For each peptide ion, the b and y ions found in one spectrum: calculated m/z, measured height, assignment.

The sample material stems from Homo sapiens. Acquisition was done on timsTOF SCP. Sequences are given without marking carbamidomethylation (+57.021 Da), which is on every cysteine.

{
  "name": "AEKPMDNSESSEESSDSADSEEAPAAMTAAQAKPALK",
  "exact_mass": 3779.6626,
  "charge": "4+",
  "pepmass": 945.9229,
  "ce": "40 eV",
  "msms": [[428.287, 5933, "y4"], [501.713, 8691, "b9 2+"], [545.229, 8413, "b10 2+"], [653.267, 6553, "b12 2+"], [684.887, 7378, "y14 2+"], [717.788, 7725, "b13 2+"], [761.304, 10000, "b14 2+"], [784.927, 7310, "y16 2+"], [826.515, 2483, "y8"], [873.377, 4551, "b8"], [941.368, 4758, "b18 2+"], [950.478, 6484, "y19 2+"], [985.996, 7588, "y20 2+"], [998.882, 2551, "b19 2+"], [1042.398, 6343, "b20 2+"], [1089.452, 8208, "b10"], [1106.919, 4275, "b21 2+"], [1174.058, 7861, "y24 2+"], [1305.526, 4414, "b12"]]
}

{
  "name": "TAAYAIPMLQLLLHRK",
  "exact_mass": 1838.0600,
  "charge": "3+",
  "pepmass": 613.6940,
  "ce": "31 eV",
  "msms": [[478.230, 10000, "b5"], [553.357, 5820, "y4"], [624.884, 8560, "y10 2+"], [681.426, 7944, "y11 2+"], [798.476, 7534, "y13 2+"], [833.995, 3220, "y14 2+"], [907.584, 3767, "y7"]]
}

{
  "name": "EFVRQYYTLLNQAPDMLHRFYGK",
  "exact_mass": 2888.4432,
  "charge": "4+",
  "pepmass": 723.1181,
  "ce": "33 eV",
  "msms": [[367.198, 4509, "y3"], [493.740, 5781, "b7 2+"], [544.264, 10000, "b8 2+"], [583.792, 5840, "y9 2+"], [632.319, 6357, "y10 2+"], [660.346, 4565, "b5"], [667.837, 3757, "y11 2+"], [670.367, 4565, "y5"], [731.867, 4912, "y12 2+"], [778.399, 1329, "b12 2+"], [788.888, 5376, "y13 2+"], [823.410, 4509, "b6"], [845.430, 7686, "y14 2+"], [920.510, 1156, "y7"], [952.496, 6069, "y16 2+"], [1087.521, 3064, "b8"], [1263.630, 5605, "y10"]]
}

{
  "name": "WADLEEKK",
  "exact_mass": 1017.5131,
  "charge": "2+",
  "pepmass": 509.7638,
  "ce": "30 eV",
  "msms": [[258.124, 4480, "b2"], [275.208, 3472, "y2"], [373.151, 2881, "b3"], [404.250, 8403, "y3"], [533.293, 3193, "y4"], [646.377, 3403, "y5"], [761.404, 10000, "y6"], [832.441, 9341, "y7"], [872.415, 382, "b7"]]
}

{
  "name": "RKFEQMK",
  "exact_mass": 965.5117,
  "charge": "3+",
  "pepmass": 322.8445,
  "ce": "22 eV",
  "msms": [[278.153, 5078, "y2"], [285.203, 6968, "b2"], [345.190, 10000, "b5 2+"], [406.212, 5908, "y3"], [432.272, 6592, "b3"], [535.254, 4849, "y4"], [561.314, 6060, "b4"], [689.373, 6968, "b5"]]
}

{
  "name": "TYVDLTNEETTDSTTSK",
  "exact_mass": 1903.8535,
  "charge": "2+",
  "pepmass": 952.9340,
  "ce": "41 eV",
  "msms": [[265.118, 9595, "b2"], [335.193, 806, "y3"], [364.187, 5889, "b3"], [436.240, 6128, "y4"], [479.214, 5728, "b4"], [523.272, 8389, "y5"], [592.298, 5806, "b5"], [638.299, 4355, "y6"], [693.345, 10000, "b6"], [739.347, 4839, "y7"], [807.388, 7661, "b7"], [840.395, 9517, "y8"], [936.431, 3306, "b8"], [969.437, 6934, "y9"], [1065.474, 806, "b9"], [1098.480, 806, "y10"], [1212.523, 4517, "y11"], [1267.569, 5161, "b11"], [1313.570, 3628, "y12"], [1426.654, 1774, "y13"]]
}

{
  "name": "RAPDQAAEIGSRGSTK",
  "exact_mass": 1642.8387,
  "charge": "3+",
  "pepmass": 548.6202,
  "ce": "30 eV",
  "msms": [[284.646, 10000, "b5 2+"], [320.164, 6895, "b6 2+"], [346.688, 3669, "y7 2+"], [355.683, 5728, "b7 2+"], [403.230, 4194, "y8 2+"], [420.204, 3225, "b8 2+"], [440.225, 4033, "b4"], [503.270, 5244, "y10 2+"], [548.315, 726, "y5"], [548.773, 3669, "b11 2+"], [568.284, 6494, "b5"], [635.347, 2379, "y6"], [639.321, 3025, "b6"], [692.369, 4153, "y7"], [708.857, 6167, "y14 2+"], [710.358, 3547, "b7"], [805.453, 1854, "y8"], [839.401, 3750, "b8"], [934.495, 2622, "y9"], [952.485, 968, "b9"], [1005.532, 2864, "y10"], [1076.569, 443, "y11"]]
}